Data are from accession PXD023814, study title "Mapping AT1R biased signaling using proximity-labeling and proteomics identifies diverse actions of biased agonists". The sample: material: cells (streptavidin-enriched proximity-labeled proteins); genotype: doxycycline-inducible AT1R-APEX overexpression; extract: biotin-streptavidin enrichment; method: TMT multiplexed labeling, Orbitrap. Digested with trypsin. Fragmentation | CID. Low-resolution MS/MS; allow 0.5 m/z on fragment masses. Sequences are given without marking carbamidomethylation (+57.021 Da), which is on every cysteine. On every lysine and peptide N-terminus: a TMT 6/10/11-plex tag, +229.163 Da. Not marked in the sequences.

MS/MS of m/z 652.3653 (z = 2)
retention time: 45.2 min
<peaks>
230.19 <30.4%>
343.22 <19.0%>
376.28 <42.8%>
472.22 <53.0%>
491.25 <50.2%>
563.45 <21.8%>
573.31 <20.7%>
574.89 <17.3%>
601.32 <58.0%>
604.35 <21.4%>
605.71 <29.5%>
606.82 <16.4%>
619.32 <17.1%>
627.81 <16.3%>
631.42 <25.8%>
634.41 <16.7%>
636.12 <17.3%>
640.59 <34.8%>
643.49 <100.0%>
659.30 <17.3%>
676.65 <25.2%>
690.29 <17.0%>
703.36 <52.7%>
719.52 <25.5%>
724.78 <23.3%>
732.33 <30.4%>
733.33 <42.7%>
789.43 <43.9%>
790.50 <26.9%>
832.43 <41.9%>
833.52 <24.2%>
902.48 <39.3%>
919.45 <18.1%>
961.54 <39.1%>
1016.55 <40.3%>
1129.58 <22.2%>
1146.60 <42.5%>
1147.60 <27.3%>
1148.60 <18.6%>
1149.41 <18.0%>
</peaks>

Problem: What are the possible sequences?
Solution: LEEMGLNLR - very high, 99%

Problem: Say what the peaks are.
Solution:
343.22	b1
472.22	b2
573.31	a3
601.32	b3
643.49	p-18(2+)
703.36	y6
732.33	b4
789.43	b5
790.50	b5 iso1
832.43	y7
833.52	y7 iso1
902.48	b6
961.54	y8
1016.55	b7
1129.58	b8